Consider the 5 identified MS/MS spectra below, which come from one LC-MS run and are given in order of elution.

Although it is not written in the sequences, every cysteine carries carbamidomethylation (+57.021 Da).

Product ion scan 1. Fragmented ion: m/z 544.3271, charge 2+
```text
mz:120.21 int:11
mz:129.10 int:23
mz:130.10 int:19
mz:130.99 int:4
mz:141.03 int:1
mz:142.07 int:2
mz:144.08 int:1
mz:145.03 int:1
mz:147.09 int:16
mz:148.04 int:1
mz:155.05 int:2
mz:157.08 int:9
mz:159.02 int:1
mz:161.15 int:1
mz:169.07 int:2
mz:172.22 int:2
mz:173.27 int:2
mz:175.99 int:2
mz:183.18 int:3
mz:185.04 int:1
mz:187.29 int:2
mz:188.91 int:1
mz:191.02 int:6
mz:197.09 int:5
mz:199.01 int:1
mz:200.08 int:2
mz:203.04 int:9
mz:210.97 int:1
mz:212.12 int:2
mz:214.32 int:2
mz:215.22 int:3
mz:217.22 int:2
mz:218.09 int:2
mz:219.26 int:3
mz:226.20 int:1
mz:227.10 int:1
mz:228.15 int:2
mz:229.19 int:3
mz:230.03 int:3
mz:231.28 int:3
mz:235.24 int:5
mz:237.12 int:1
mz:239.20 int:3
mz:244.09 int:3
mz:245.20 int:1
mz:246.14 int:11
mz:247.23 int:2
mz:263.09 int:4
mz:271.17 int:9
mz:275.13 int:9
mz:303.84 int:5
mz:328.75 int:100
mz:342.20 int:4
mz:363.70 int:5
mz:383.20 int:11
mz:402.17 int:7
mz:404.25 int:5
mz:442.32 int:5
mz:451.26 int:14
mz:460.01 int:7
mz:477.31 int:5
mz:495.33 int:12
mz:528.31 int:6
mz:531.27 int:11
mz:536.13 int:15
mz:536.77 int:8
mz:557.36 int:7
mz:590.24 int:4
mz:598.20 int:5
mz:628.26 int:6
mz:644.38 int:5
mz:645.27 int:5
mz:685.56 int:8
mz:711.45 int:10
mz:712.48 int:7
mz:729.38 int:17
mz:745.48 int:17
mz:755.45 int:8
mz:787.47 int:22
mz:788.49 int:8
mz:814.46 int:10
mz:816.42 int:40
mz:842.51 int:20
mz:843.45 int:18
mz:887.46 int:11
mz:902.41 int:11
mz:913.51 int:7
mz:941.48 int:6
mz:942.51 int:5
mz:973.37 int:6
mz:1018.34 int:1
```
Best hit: RTLADATIVK
How sure: near certain
Chemical formula: C47H86N14O15; Precursor error: -0.1 ppm; Neutral mass: 1086.640 Da
Annotation:
- 129.10: a1 or y1-H2O
- 842.51: b8
- 729.38: b7
- 147.09: y1
- 531.27: y5
- 246.14: y2
- 814.46: a8
- 711.45: b7-H2O
- 557.36: b5
- 941.48: b9
- 342.20: y3-NH3
- 229.19: y2-NH3
- 228.15: y2-H2O

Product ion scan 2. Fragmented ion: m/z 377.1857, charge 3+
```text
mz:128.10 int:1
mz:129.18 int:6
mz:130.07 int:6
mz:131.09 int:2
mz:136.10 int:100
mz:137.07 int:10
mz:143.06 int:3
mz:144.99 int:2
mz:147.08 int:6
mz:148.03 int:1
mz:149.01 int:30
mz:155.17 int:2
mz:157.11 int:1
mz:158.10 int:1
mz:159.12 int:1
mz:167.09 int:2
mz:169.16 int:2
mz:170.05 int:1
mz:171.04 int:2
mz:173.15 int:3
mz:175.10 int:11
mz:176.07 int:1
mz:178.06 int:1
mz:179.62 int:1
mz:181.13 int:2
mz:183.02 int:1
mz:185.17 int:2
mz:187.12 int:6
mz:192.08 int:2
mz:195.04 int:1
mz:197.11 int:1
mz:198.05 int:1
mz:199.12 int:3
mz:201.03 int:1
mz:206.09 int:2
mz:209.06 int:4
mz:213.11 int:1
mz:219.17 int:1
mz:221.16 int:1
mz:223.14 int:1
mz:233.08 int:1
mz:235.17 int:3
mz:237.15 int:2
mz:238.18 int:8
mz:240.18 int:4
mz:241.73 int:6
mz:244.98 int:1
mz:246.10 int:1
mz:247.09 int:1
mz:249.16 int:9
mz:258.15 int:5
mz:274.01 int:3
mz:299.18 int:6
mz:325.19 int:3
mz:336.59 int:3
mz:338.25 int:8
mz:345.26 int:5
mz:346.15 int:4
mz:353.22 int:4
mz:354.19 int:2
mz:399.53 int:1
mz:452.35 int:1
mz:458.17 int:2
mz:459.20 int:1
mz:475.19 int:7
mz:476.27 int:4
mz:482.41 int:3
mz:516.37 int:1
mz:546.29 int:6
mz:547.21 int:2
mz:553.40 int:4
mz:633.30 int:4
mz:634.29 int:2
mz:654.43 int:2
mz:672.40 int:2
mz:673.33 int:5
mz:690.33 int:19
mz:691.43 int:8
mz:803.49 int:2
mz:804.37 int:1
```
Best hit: YYLGSAHYR
How sure: near certain
Chemical formula: C53H72N14O14; Precursor error: +0.0 ppm; Neutral mass: 1128.535 Da
Annotation:
- 136.10: Imm-Y
- 690.33: y6
- 175.10: y1
- 249.16: b4^2+
- 691.43: y6 isotope
- 338.25: y2
- 475.19: y3
- 546.29: y4
- 299.18: a2
- 673.33: y6-NH3
- 633.30: y5
- 803.49: y7
- 547.21: y4 isotope
- 804.37: y7 isotope

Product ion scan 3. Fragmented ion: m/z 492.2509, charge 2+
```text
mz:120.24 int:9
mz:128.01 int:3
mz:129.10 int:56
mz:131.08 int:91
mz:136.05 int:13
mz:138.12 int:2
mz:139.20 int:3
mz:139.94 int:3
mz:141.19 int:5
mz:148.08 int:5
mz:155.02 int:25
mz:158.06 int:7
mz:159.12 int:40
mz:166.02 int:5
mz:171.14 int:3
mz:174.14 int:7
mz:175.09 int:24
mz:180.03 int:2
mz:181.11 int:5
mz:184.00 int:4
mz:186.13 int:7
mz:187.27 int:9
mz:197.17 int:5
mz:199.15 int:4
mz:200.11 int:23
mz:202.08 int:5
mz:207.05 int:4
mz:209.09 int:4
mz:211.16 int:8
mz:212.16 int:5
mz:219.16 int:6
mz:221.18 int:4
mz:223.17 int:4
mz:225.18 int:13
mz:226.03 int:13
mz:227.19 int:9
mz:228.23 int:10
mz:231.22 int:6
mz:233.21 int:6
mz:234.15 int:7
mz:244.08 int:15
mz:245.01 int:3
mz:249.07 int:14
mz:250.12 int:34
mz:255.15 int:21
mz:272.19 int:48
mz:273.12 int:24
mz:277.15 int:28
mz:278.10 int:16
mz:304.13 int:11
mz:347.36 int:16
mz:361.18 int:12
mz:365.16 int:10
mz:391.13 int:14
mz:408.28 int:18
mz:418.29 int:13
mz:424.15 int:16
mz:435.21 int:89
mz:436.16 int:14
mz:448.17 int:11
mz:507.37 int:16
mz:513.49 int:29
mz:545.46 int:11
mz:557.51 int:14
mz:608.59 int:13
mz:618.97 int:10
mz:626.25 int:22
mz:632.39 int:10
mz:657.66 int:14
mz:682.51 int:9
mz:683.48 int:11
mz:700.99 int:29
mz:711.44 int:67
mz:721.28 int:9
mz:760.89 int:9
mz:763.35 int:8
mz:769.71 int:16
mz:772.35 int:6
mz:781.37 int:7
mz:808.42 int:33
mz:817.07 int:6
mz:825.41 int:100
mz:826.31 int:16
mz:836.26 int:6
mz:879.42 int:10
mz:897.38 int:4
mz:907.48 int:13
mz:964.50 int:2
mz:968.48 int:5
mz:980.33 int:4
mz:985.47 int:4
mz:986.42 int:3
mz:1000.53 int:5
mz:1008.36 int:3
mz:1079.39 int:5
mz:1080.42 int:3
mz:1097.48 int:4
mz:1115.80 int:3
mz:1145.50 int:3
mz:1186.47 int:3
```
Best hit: SANYLYPR
How sure: near certain
Chemical formula: C45H66N12O13; Precursor error: +0.0 ppm; Neutral mass: 982.487 Da
Annotation:
- 825.41: y6
- 131.08: a2
- 435.21: y3
- 711.44: y5
- 272.19: y2
- 159.12: b2
- 808.42: y6-NH3
- 273.12: b3
- 175.09: y1
- 255.15: b3-H2O or y2-NH3
- 826.31: y6 isotope
- 418.29: y3-NH3 or b4-H2O
- 136.05: Imm-Y
- 879.42: y7-NH3
- 158.06: y1-NH3
- 781.37: a7
- 141.19: b2-H2O

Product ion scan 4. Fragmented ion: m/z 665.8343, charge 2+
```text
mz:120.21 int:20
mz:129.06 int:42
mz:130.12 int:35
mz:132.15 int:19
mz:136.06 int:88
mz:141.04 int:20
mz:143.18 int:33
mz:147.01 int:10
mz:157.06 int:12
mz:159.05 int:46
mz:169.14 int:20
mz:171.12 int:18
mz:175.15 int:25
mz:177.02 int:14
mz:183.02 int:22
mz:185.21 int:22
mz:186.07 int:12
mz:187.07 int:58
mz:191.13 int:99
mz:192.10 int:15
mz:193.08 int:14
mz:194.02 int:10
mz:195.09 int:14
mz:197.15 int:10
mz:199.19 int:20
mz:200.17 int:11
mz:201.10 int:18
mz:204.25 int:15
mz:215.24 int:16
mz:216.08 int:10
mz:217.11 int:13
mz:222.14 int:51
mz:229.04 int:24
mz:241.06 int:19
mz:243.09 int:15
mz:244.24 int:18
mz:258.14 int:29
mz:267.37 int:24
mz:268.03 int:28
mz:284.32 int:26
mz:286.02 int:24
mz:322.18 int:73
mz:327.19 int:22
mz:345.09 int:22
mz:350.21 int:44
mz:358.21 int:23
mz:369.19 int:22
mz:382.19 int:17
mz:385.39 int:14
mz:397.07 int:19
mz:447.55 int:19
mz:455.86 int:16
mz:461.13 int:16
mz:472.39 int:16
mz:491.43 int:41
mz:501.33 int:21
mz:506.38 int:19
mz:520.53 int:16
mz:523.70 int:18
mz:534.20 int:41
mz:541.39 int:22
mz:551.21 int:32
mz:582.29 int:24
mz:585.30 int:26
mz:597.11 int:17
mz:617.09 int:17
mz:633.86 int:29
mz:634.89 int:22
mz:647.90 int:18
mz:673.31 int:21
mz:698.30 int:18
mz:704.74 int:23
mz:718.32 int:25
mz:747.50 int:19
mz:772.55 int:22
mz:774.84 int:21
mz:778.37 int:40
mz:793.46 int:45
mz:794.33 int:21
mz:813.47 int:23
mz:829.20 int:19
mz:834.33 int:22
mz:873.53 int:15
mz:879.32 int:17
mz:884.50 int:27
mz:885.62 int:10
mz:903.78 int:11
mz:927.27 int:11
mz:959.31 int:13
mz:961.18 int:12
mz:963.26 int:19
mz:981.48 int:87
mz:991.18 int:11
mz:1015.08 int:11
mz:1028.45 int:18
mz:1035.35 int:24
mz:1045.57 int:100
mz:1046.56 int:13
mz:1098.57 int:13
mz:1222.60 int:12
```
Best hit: YWPADLHMIGK
How sure: near certain
Chemical formula: C63H91N15O15S; Precursor error: +0.1 ppm; Neutral mass: 1329.654 Da
Annotation:
- 981.48: y9
- 322.18: a2
- 159.05: Imm-W
- 350.21: b2
- 129.06: y1-H2O
- 491.43: y9^2+
- 884.50: y8
- 585.30: y5
- 813.47: y7
- 698.30: y6
- 204.25: y2
- 885.62: y8 isotope
- 147.01: y1

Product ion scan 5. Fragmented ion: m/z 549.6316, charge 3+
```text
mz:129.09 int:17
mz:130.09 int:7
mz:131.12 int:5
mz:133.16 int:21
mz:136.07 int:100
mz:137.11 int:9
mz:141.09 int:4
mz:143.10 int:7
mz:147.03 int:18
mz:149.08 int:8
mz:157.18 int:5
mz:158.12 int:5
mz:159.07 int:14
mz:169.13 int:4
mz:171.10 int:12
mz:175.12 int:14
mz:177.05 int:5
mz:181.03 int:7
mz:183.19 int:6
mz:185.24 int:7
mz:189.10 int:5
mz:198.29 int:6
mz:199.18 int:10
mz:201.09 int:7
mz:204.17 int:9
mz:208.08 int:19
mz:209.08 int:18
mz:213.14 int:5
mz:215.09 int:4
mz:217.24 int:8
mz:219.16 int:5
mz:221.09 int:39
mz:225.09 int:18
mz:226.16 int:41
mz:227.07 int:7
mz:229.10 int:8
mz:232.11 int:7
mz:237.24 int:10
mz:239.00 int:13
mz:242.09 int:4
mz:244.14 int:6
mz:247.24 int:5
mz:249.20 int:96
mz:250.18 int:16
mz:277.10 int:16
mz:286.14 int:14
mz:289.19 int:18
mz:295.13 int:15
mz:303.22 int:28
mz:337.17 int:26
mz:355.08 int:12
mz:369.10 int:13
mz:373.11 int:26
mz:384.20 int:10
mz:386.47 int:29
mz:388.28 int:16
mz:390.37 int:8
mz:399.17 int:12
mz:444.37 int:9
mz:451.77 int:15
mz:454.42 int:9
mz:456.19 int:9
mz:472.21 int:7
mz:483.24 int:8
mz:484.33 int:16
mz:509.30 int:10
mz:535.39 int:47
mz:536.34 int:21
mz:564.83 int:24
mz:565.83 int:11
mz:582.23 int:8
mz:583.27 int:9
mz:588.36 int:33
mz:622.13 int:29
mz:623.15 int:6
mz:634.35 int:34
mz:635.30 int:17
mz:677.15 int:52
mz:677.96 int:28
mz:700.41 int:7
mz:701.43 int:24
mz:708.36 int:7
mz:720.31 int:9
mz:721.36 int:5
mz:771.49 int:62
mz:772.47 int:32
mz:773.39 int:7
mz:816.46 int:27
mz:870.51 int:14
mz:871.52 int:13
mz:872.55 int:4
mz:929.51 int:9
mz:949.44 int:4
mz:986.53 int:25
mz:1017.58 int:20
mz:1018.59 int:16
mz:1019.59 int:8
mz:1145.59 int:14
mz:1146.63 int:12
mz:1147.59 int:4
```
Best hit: YIQPQFVHVFVGGR
How sure: near certain
Chemical formula: C79H115N21O18; Precursor error: +0.0 ppm; Neutral mass: 1645.873 Da
Annotation:
- 136.07: Imm-Y
- 249.20: a2
- 771.49: y7
- 535.39: y5
- 634.35: y6
- 772.47: y7 isotope
- 386.47: y7^2+
- 536.34: y5 isotope
- 1017.58: y9
- 289.19: y3
- 635.30: y6 isotope
- 484.33: b4-H2O
- 388.28: y4
- 277.10: b2
- 1018.59: y9 isotope
- 175.12: y1
- 1145.59: y10
- 870.51: y8
- 1146.63: y10 isotope
- 509.30: y9^2+
- 708.36: b12^2+
- 232.11: y2
- 157.18: y1-H2O
- 215.09: y2-NH3

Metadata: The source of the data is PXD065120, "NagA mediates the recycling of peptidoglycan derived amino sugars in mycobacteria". Biological source: Mycolicibacterium smegmatis. The sample: material: whole cells; medium: Middlebrook 7H9; time: mid-exponential phase (OD600 0.8); genotype: nagA deletion mutant. Digestion of the proteins employed trypsin. Acquired on Orbitrap Fusion. Expect fragment mass errors of up to 0.5 m/z.